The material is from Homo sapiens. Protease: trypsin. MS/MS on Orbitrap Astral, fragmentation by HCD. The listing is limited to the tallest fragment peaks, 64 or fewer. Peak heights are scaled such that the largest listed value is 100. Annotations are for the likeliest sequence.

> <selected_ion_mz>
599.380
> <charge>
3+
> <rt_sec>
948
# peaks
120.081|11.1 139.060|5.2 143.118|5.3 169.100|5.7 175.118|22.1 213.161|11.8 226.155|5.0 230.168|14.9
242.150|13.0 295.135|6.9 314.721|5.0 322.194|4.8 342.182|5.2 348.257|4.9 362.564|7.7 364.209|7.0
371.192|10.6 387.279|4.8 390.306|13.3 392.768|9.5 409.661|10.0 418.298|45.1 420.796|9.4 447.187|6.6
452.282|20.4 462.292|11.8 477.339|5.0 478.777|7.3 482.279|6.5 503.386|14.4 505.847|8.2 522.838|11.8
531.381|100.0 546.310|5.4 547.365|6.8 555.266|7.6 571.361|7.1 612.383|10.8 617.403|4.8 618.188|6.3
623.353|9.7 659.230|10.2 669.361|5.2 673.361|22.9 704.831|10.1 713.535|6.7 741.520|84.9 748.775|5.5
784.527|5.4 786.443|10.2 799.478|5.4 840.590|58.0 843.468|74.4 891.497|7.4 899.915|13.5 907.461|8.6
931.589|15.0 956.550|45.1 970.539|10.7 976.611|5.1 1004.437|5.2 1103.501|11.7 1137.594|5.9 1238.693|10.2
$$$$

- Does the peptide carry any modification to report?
  Yes, list a TMTpro tag on the N-terminus.

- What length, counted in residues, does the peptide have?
  13 residues.

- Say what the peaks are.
  531.381	b2
741.520	b4
843.468	y7
840.590	b5
956.550	y8
418.298	b1
673.361	y5
175.118	y1
503.386	a2
390.306	a1
242.150	int. LQ
213.161	int. LV
371.192	int. LQE
786.443	y6
478.777	y8 2+

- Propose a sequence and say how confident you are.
    (+304.21)-LIPLVLGLQEQLR [confident, 99%]

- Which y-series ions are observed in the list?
  y1, y5, y6, y7 and y8.

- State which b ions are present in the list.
  b1, b2, b4 and b5.

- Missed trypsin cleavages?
  No missed cleavages.

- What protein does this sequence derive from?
  Importin-13 (IPO13, O94829), residues 282 to 294.